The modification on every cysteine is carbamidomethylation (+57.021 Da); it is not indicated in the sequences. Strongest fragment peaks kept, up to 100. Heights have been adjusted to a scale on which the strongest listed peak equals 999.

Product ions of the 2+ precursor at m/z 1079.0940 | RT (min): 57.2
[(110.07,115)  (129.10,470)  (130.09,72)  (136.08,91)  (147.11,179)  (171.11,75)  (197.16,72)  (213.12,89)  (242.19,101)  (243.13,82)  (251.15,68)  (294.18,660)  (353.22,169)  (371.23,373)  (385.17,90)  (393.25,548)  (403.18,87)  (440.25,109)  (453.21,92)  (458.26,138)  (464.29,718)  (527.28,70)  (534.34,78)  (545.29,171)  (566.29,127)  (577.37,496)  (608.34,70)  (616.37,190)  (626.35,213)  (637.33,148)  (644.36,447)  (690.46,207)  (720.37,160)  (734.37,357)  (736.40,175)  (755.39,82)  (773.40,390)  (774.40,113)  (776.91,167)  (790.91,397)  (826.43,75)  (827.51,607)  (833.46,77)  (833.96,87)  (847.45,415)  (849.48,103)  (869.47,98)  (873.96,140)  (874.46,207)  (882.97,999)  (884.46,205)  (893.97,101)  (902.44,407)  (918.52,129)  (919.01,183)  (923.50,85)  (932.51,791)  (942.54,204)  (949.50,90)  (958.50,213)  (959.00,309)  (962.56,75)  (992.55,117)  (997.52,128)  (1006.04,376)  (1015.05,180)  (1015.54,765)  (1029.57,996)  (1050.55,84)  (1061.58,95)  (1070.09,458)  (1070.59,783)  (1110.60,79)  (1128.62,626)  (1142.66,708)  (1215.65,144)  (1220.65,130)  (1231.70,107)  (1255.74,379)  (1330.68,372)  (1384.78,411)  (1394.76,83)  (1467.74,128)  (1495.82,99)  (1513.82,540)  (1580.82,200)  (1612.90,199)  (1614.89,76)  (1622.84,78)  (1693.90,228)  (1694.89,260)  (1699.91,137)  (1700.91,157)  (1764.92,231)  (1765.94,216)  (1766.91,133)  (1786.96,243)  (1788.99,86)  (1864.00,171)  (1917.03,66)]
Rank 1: KLESSVEELISDHLLAVFK
Confidence in the match: secure, 99%
Modified residues: none | Calculated monoisotopic mass: 2156.1729 Da | Explained intensity: 84% | Organism: Homo sapiens | Stretches of unproven order: none
Identified fragments:
- b16(2+), 882.97
- y9, 1029.57
- b17(2+), 932.51
- precursor-NH3(2+), 1070.59
- b9, 1015.54
- y4, 464.29
- y10, 1142.66
- y2, 294.18
- b10, 1128.62
- y7, 827.51
- y3, 393.25
- y13, 1513.82
- y5, 577.37
- y1-H2O, 129.10
- precursor-H2O(2+), 1070.09
- b6, 644.36
- b15(2+), 847.45
- y12, 1384.78
- b8, 902.44
- b14(2+), 790.91
- b7, 773.40
- y11, 1255.74
- b18(2+), 1006.04
- b3, 371.23
- b12, 1330.68
- b13(2+), 734.37
- y17(2+) 13C, 959.00
- b15 13C, 1694.89
- y16, 1786.96
- b16, 1764.92
- b15, 1693.90
- y17(2+), 958.50
- b6-H2O, 626.35
- y6, 690.46
- b16-NH3(2+), 874.46
- y8, 942.54
- b14, 1580.82
- y14, 1612.90
- y18(2+), 1015.05
- y1, 147.11
- b5, 545.29
- b17, 1864.00
- b3-H2O, 353.22
- y15 13C, 1700.91
- b11, 1215.65
- b16-H2O(2+), 873.96
- b4, 458.26
- y15, 1699.91
- b13, 1467.74
- b9-H2O, 997.52
- imm H, 110.07
- b4-H2O, 440.25
- b2, 242.19
- y16(2+), 893.97
- y13-H2O, 1495.82
- int ISDH, 453.21
- y17-H2O(2+), 949.50
- int ESSV, 403.18
- b17-H2O(2+), 923.50
- int LE, 243.13
- b7-H2O, 755.39
- b10-H2O, 1110.60
- int AV, 171.11
- y1-NH3, 130.09
- b5-H2O, 527.28
- int HL, 251.15

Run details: The specimen is from Homo sapiens. Cleaved with trypsin. Tandem mass spectra were obtained by HCD.